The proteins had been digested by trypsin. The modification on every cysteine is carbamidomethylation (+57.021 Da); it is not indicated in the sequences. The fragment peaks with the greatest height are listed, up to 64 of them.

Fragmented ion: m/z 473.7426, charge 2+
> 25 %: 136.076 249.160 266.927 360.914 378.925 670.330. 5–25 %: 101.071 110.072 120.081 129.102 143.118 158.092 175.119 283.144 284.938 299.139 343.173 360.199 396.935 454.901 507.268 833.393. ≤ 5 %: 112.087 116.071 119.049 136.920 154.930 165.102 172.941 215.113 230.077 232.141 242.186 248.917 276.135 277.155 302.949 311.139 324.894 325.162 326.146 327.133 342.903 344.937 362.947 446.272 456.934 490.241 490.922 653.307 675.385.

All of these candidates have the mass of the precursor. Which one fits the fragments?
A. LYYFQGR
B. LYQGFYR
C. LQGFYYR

Candidate A, LYYFQGR. Matched b and y ions stand at 7 for A, 4 for B and 2 for C.

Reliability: 99%
Fragment matches: 175.12 -> y1, 232.14 -> y2, 360.20 -> y3, 507.27 -> y4, 670.33 -> y5, 833.39 -> y6, 277.16 -> b2, 158.09 -> y1-17, 215.11 -> y2-17, 343.17 -> y3-17, 490.24 -> y4-17, 653.31 -> y5-17, 249.16 -> a2, 276.14 -> internal FQ, 283.14 -> internal YF-28, 299.14 -> internal YY-28, 311.14 -> internal YF, 327.13 -> internal YY, 101.07 -> immonium Q, 112.09 -> immonium R-17, 120.08 -> immonium F, 136.08 -> immonium Y